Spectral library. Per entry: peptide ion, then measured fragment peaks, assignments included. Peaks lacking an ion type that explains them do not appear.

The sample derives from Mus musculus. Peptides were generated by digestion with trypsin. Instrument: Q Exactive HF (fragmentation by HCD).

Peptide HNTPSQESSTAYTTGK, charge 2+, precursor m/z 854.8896
129.102/0.22 "y1-H2O"
130.086/0.09 "y1-NH3"
136.076/0.14 "immonium Y"
147.112/0.11 "y1"
185.090/0.05 "internal PS"
186.123/0.07 "y2-H2O"
204.134/0.32 "y2"
216.097/0.14 "internal NT"
224.111/0.06 "a2"
234.096/0.04 "b2-H2O"
235.082/0.22 "b2-NH3"
252.108/1.00 "b2"
305.181/0.32 "y3"
353.155/0.36 "b3"
406.228/0.25 "y4"
569.294/0.16 "y5"
640.332/0.09 "y6"
678.805/0.06 "y13++"
794.337/0.07 "b7"
828.412/0.08 "y8"
846.382/0.11 "precursor-NH3++"
881.362/0.04 "b8"
915.438/0.12 "y9"
951.379/0.05 "b9-NH3"
1044.495/0.08 "y10"
1052.423/0.05 "b10-NH3"
1140.483/0.11 "b11"
1303.550/0.07 "b12"
1338.625/0.07 "y13-H2O"
1356.624/0.40 "y13"
1457.674/0.13 "y14"
Match probability: 99%